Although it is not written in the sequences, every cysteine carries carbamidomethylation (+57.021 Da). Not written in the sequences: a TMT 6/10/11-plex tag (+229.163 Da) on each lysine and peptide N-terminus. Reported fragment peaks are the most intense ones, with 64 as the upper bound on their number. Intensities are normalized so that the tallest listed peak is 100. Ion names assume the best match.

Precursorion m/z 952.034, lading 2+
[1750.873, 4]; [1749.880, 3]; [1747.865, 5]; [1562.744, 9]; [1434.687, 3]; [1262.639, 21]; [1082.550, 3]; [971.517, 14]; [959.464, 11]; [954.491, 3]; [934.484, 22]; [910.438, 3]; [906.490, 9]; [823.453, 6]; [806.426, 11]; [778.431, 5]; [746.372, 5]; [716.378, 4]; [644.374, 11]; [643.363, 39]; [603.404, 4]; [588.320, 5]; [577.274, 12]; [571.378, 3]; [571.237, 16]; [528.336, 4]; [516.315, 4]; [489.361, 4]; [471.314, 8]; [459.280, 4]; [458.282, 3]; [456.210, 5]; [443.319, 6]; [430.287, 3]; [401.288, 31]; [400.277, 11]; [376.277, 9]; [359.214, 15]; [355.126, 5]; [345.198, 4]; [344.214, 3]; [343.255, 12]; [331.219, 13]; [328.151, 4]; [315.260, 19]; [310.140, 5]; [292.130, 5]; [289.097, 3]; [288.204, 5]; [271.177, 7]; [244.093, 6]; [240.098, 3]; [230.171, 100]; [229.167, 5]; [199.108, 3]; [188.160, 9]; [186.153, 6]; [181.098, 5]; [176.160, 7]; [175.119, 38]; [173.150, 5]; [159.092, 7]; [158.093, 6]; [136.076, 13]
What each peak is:
y1 +K 376.277
y2 +L 489.361
y3 +N 603.404
b1 +T 331.219
b2 +Q 459.280
b3 +E 588.320
b4 +Q 716.378
b6 +QD 959.464
tag ion 230.171
Ranked matches:
  TQEQQDVLENLK [highly likely]
Modifications: only the fixed ones | Formula: C76[13C]8H141N19[15N]2O28 | Matched intensity: 24% | Protein: Huntingtin-interacting protein 1 (Hip1, Q8VD75) | Residues: 520-531 | Measured neutral mass: 1902.053 Da | Order not shown by the fragments: Q5-D6, V7-E9
Another precursor seems to contribute: IGAGDYQPTEQDILR, charge 2, m/z 953.00; its peaks: y1 175.119, y2 288.204, b2 400.277, y3 401.288, b3 471.314, y4 516.315, b4 528.336, b5 643.363, y5 644.374, b6 806.426, b7 934.484, y8 971.517, y10 1262.639, y12 1434.687, y14 1562.744

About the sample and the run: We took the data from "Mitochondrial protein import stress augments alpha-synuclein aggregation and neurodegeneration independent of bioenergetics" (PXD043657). Origin (species): Mus musculus. Sample conditions: material: spinal cord, Triton X-100 insoluble fraction; extract: 0.5% Triton X-100 insoluble fraction. The protein sample was treated with trypsin for digestion. The mass spectrometer was Orbitrap Fusion Lumos.